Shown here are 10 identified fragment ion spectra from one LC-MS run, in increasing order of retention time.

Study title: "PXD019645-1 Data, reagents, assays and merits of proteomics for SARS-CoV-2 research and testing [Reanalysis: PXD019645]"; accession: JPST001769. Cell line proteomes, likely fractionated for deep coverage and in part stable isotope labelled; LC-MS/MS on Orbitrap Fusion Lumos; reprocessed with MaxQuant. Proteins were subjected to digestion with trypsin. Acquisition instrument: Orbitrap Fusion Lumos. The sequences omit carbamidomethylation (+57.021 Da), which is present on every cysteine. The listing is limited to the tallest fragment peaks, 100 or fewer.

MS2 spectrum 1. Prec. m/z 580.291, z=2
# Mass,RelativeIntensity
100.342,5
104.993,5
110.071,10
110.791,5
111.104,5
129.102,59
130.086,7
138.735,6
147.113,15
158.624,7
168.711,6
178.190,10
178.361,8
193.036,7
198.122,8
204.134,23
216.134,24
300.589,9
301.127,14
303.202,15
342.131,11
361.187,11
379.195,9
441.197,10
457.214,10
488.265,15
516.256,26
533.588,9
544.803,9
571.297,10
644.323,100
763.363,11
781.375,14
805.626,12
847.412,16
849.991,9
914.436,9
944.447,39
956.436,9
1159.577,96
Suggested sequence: SKYHPDEVGK (99%)
Modifications: none; Molecular formula: C51H78N14O17; Intensity explained: 73%; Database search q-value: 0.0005
Matched peaks:
644.323 → y6
1159.577 → parent
129.102 → y1-H2O
944.447 → y8
516.256 → b4
216.134 → b2
204.134 → y2
147.113 → y1
303.202 → y3
301.127 → internal-YH
781.375 → y7
361.187 → b3-H2O
342.131 → internal-PDE
441.197 → internal-PDEV
110.071 → Imm-H
379.195 → b3
956.436 → b8
198.122 → b2-H2O
130.086 → y1-NH3

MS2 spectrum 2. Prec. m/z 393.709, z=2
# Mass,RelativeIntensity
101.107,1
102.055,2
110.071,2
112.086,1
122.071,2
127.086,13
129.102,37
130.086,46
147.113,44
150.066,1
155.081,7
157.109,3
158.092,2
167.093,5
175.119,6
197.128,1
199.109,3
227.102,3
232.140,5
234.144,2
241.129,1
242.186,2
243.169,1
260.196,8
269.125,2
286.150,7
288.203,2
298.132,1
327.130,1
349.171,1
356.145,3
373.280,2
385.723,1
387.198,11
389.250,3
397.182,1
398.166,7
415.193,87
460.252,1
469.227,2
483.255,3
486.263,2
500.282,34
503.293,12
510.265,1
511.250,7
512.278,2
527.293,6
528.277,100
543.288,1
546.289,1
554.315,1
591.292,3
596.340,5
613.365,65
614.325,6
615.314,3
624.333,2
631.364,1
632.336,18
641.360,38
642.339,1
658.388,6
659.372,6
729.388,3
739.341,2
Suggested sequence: GPENTLR (90%)
Modifications: none; Molecular formula: C32H55N11O12; Intensity explained: 14%; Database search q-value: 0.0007
Matched peaks:
632.336 → y5
127.086 → a2
503.293 → y4
398.166 → b4
155.081 → b2
614.325 → y5-H2O
175.119 → y1
389.250 → y3
729.388 → y6
615.314 → y5-NH3
157.109 → y1-H2O
288.203 → y2
102.055 → Imm-E
158.092 → y1-NH3
486.263 → y4-NH3
112.086 → Imm-R-NH3

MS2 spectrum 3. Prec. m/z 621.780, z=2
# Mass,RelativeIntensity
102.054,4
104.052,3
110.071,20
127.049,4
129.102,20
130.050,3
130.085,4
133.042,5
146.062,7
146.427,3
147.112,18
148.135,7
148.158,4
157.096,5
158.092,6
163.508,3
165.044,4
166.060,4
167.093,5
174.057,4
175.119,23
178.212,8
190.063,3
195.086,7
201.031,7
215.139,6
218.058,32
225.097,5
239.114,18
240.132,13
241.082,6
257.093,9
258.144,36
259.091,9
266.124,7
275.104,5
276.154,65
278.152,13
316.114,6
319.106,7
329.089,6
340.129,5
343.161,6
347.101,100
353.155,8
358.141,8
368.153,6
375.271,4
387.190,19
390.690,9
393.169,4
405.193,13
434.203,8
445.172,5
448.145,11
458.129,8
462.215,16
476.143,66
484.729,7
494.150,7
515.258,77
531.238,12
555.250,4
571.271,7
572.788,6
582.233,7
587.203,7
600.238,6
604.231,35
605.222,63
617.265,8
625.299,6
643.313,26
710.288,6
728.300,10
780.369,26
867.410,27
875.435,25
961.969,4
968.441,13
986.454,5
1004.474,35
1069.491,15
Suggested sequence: (+42.01)-MTTSHQPQDR (99%)
Modifications: acetylation on the N-terminus; Molecular formula: C49H79N17O19S; Intensity explained: 29%; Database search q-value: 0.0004
Matched peaks:
515.258 → y4
867.410 → y7
780.369 → y6
643.313 → y5
175.119 → y1
110.071 → Imm-H
1069.491 → y9
968.441 → y8
728.300 → b6
390.690 → y6²⁺
257.093 → b2-H2O
358.141 → b3-H2O
353.155 → internal-SHQ
434.203 → y7²⁺
484.729 → y8²⁺
582.233 → b5-H2O
146.062 → a1
600.238 → b5
625.299 → y5-H2O
710.288 → b6-H2O
158.092 → y1-NH3
445.172 → b4-H2O
275.104 → b2
174.057 → b1
104.052 → Imm-M

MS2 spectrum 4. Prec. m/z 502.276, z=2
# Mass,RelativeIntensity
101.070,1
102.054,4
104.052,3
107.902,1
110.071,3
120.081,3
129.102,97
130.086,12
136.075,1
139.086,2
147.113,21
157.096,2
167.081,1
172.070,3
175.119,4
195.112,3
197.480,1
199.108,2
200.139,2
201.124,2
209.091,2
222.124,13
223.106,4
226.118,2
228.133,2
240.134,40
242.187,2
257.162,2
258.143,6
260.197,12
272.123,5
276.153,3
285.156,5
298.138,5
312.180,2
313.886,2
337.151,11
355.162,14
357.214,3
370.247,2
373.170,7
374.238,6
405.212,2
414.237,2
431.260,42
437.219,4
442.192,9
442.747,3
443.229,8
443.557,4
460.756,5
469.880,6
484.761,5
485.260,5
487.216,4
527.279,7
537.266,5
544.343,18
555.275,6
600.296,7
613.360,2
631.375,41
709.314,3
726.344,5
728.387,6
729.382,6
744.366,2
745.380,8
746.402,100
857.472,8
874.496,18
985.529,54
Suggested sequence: EKDSLGNLK (99%)
Modifications: none; Molecular formula: C42H74N12O16; Intensity explained: 70%; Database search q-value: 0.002
Matched peaks:
746.402 → y7
129.102 → y1-H2O
431.260 → y4
631.375 → y6
240.134 → b2-H2O
147.113 → y1
544.343 → y5
874.496 → y8
355.162 → b3-H2O
260.197 → y2
130.086 → y1-NH3
442.192 → b4-H2O
857.472 → y8-NH3
373.170 → b3
729.382 → y7-NH3
258.143 → b2
374.238 → y3
728.387 → y7-H2O
555.275 → b5-H2O
726.344 → b7-H2O
285.156 → internal-LGN
102.054 → a1
172.070 → internal-GN
357.214 → y3-NH3
200.139 → internal-NL-CO
414.237 → y4-NH3
201.124 → internal-SL
613.360 → y6-H2O
242.187 → y2-H2O
228.133 → internal-NL

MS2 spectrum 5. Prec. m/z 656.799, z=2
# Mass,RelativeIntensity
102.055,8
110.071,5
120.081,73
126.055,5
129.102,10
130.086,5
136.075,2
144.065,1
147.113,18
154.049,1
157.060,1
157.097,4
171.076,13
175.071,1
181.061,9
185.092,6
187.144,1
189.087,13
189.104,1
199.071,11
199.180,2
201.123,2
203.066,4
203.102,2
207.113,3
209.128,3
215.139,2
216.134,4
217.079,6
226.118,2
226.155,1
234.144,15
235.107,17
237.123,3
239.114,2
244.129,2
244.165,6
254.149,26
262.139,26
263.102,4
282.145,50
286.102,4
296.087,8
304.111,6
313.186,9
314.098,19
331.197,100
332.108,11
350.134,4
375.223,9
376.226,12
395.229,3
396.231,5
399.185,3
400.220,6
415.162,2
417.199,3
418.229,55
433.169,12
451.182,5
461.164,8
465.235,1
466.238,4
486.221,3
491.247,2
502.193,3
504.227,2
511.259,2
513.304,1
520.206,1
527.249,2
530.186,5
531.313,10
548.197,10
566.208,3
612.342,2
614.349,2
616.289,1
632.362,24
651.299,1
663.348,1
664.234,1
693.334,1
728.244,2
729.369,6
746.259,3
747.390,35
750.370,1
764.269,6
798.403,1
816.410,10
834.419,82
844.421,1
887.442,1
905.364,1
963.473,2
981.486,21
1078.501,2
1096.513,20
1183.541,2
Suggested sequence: ESDFSDTLSPSK (99%)
Modifications: none; Molecular formula: C55H85N13O24; Intensity explained: 72%; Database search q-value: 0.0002
Matched peaks:
331.197 → y3
834.419 → y8
120.081 → Imm-F
418.229 → y4
747.390 → y7
632.362 → y6
981.486 → y9
1096.513 → y10
314.098 → b3-H2O
147.113 → y1
235.107 → internal-FS
234.144 → y2
189.087 → a2
199.071 → b2-H2O
332.108 → b3
816.410 → y8-H2O
531.313 → y5
548.197 → b5-H2O
129.102 → y1-H2O
313.186 → y3-H2O
102.055 → a1
461.164 → b4-H2O
304.111 → a3
217.079 → b2
764.269 → b7-H2O
185.092 → internal-SP
729.369 → y7-H2O
400.220 → y4-H2O
130.086 → y1-NH3
451.182 → internal-FSDT
350.134 → internal-SDF
216.134 → y2-H2O
157.097 → internal-SP-CO
203.066 → internal-SD
263.102 → internal-DF
207.113 → internal-FS-CO
566.208 → b5
417.199 → internal-SDTL
1078.501 → y10-H2O
614.349 → y6-H2O
1183.541 → y11
963.473 → y9-H2O
215.139 → internal-TL
201.123 → internal-LS
491.247 → y9²⁺
175.071 → internal-SD-CO
513.304 → y5-H2O
187.144 → internal-TL-CO

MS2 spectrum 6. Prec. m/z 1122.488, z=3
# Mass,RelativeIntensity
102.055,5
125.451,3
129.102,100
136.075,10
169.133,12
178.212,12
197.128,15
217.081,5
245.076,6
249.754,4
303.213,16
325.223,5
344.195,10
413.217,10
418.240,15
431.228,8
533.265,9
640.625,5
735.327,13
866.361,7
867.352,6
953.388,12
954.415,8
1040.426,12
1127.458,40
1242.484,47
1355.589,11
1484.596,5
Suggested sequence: GVKPVFSIGDEEEYDTDEIDSSSMSDDDRK (90%)
Modifications: none; Molecular formula: C139H213N35O60S; Intensity explained: 88%; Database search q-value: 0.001
Matched peaks:
129.102 → a2
1242.484 → y11
1127.458 → y10
303.213 → y2
418.240 → y3
197.128 → internal-PV
735.327 → y6
1040.426 → y9
953.388 → y8
169.133 → internal-PV-CO
1355.589 → y12
344.195 → internal-PVF
136.075 → Imm-Y
533.265 → y4
431.228 → internal-PVFS
866.361 → y7
245.076 → internal-DE
1484.596 → y13
325.223 → internal-VKP
102.055 → Imm-E
217.081 → internal-DT

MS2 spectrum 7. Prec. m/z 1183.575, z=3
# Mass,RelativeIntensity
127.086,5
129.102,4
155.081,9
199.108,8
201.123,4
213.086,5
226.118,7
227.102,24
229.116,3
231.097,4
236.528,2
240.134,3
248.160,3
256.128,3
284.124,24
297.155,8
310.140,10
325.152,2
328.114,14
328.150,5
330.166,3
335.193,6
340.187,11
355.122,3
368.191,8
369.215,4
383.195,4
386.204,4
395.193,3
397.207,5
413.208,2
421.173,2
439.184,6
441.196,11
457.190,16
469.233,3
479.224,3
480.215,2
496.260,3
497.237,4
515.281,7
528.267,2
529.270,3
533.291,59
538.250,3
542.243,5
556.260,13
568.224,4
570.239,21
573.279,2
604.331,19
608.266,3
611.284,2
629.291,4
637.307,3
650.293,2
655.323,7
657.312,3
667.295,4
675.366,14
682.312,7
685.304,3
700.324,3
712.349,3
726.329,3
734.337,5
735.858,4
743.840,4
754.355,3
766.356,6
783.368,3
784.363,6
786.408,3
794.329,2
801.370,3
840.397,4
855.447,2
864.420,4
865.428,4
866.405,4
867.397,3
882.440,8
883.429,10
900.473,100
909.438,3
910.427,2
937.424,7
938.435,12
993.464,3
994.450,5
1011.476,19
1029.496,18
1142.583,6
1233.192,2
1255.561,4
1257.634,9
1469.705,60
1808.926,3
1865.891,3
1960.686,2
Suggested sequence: EKQQDATVEPETEVVGPELPDDLEPQAAPTSTK (99%)
Modifications: none; Molecular formula: C151H242N38O60; Intensity explained: 79%; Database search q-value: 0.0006
Matched peaks:
900.473 → y9
1469.705 → y14
533.291 → y5
284.124 → internal-GPE
227.102 → internal-EP
570.239 → internal-PDDLE
1011.476 → b9-H2O
604.331 → y6
1029.496 → b9
457.190 → internal-EPET
328.114 → internal-PDD
675.366 → y7
556.260 → internal-PETEV
340.187 → internal-PEL
441.196 → internal-LPDD
310.140 → internal-PET-H2O
883.429 → b8-NH3
1257.634 → y12
155.081 → internal-GP
199.108 → internal-PT
882.440 → b8-H2O
368.191 → b3-H2O
297.155 → internal-PQA
226.118 → internal-PQ
515.281 → y5-H2O
682.312 → b6-H2O
1142.583 → y11
335.193 → y3
784.363 → b7-NH3
328.150 → internal-PET
734.337 → b13-H2O²⁺
397.207 → internal-GPEL
127.086 → internal-GP-CO
213.086 → internal-PD
667.295 → internal-PELPDD
497.237 → b4-NH3
231.097 → internal-ET
386.204 → b3
129.102 → y1-H2O
1255.561 → b11
629.291 → b5
201.123 → internal-TV
783.368 → b7-H2O
248.160 → y2
1808.926 → y17
801.370 → b7
240.134 → b2-H2O
700.324 → b6
786.408 → y8-NH3
1865.891 → y18
330.166 → internal-TVE
496.260 → b4-H2O
229.116 → internal-VE
910.427 → b17-H2O²⁺
611.284 → b5-H2O

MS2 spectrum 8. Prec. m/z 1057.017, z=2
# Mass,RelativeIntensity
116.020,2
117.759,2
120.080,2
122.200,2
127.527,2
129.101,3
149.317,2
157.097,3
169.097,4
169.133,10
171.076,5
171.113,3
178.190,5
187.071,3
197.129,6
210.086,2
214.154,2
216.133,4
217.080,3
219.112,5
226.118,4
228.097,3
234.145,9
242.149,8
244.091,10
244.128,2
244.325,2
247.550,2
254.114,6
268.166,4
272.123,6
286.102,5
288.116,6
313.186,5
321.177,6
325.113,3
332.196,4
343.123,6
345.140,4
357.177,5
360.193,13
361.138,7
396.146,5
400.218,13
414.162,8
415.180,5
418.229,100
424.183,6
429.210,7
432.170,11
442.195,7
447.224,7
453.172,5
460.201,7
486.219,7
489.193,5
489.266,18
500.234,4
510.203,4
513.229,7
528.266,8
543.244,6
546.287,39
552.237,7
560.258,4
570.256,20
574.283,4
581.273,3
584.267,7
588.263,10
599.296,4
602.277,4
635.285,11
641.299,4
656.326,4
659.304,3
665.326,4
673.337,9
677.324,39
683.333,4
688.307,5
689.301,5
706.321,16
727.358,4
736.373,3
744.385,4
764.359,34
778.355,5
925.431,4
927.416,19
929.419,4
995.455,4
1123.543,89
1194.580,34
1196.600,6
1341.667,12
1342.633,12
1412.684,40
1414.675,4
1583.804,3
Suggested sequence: VGSTDAGIAFAPVYSMGAPSSK (99%)
Modifications: none; Molecular formula: C93H145N23O31S; Intensity explained: 70%; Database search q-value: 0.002
Matched peaks:
418.229 → y4
1123.543 → y11
1412.684 → y14
677.324 → y7
546.287 → y6
764.359 → y8
1194.580 → y12
570.256 → b7-H2O
927.416 → y9
489.266 → y5
400.218 → y4-H2O
360.193 → internal-PVY
635.285 → internal-PVYSMG
588.263 → b7
169.133 → internal-PV-CO
244.091 → internal-DAG
234.145 → y2
242.149 → internal-AGI
361.138 → internal-GSTD
447.224 → internal-PVYS
460.201 → b5
442.195 → b5-H2O
513.229 → b6-H2O
197.129 → internal-PV
272.123 → internal-PSS
321.177 → y3
254.114 → internal-PSS-H2O
288.116 → internal-TDA
313.186 → internal-AGIA
357.177 → internal-DAGI
219.112 → internal-AF
268.166 → internal-APV
683.333 → b8-H2O
169.097 → internal-AP
332.196 → internal-IAF
216.133 → a3
226.118 → b3-H2O
345.140 → internal-TDAG
157.097 → b2
217.080 → internal-TD
187.071 → internal-DA
171.113 → internal-GI
129.101 → a2
244.128 → b3
120.080 → Imm-F

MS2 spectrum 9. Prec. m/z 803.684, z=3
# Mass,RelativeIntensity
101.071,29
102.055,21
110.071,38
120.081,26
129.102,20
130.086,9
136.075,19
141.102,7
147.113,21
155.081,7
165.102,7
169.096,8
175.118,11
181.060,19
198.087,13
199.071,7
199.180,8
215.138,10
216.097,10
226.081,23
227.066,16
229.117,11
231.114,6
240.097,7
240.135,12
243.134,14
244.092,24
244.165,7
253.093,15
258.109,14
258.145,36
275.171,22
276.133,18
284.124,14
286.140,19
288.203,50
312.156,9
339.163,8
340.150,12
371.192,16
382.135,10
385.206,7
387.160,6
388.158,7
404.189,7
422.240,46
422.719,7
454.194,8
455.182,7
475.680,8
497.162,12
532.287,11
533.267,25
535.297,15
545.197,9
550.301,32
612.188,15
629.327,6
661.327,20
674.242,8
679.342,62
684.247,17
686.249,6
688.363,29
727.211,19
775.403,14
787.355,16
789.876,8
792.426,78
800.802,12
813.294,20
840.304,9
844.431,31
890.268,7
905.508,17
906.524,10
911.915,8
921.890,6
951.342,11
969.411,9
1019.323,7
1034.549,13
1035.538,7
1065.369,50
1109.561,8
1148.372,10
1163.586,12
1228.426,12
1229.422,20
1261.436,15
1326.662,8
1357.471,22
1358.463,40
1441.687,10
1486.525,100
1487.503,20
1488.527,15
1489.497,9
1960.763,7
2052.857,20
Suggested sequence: QDLDDDEHDYEEILEQFQK (99%)
Modifications: none; Molecular formula: C103H149N25O42; Intensity explained: 71%; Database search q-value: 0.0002
Matched peaks:
1486.525 → b12-H2O
792.426 → y6
679.342 → y5
1065.369 → b9-H2O
422.240 → y3
1358.463 → b11-NH3
110.071 → Imm-H
258.145 → y2-NH3
550.301 → y4
101.071 → a1
120.081 → Imm-F
533.267 → y4-NH3
244.092 → b2
226.081 → b2-H2O
275.171 → y2
1357.471 → b11-H2O
147.113 → y1
102.055 → Imm-E
661.327 → y5-H2O
2052.857 → y16
129.102 → y1-H2O
813.294 → b7-H2O
1487.503 → b12-NH3
1229.422 → b10-NH3
136.075 → Imm-Y
276.133 → internal-QF
684.247 → b6-H2O
905.508 → y7
371.192 → internal-LEQ
227.066 → b2-NH3
253.093 → internal-HD
258.109 → internal-EQ
775.403 → y6-NH3
243.134 → internal-EI
1034.549 → y8
1228.426 → b10-H2O
1163.586 → y9
340.150 → b3-NH3
800.802 → b13-NH3²⁺
497.162 → internal-DDEH
951.342 → b8-NH3
229.117 → internal-DL
532.287 → y4-H2O
216.097 → a2
1441.687 → y11
215.138 → internal-EI-CO
382.135 → internal-DEH
545.197 → internal-EHDY
969.411 → y15²⁺
130.086 → y1-NH3
1326.662 → y10
454.194 → b4-H2O
911.915 → y14²⁺
789.876 → y12²⁺
475.680 → b8-H2O²⁺
339.163 → b3-H2O
240.097 → internal-EQ-H2O
455.182 → b4-NH3

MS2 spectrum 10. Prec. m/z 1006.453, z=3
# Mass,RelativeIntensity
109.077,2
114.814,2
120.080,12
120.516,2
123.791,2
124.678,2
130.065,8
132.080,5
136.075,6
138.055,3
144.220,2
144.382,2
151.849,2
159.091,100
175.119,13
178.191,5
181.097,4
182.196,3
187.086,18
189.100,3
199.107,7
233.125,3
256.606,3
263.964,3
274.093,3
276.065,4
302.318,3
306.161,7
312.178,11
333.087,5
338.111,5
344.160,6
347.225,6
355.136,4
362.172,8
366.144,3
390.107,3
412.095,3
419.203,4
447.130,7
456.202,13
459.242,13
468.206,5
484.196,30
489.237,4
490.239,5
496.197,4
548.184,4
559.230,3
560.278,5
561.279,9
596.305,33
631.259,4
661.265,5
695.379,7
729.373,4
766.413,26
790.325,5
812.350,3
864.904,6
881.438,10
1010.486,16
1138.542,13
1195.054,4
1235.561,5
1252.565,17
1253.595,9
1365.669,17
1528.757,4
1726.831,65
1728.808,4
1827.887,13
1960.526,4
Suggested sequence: (-17.03)-QWWFGGGCDLTPTYLNQEDAVHFHR (99%)
Modifications: cyclisation to pyroglutamate on the N-terminus; Molecular formula: C138H185N37O39S; Intensity explained: 70%; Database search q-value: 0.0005
Matched peaks:
159.091 → Imm-W
1726.831 → y14
596.305 → y4
484.196 → b3
766.413 → y6
1365.669 → y11
1252.565 → y10
1010.486 → y8
456.202 → a3
1827.887 → y15
175.119 → y1
1138.542 → y9
459.242 → y3
120.080 → Imm-F
312.178 → y2
881.438 → y7
362.172 → internal-PTY
199.107 → internal-TP
695.379 → y5
344.160 → internal-PTY-H2O
136.075 → Imm-Y
333.087 → internal-GCD
1235.561 → y10-NH3
181.097 → internal-TP-H2O
1528.757 → y12
631.259 → b4
276.065 → internal-CD
390.107 → internal-GGCD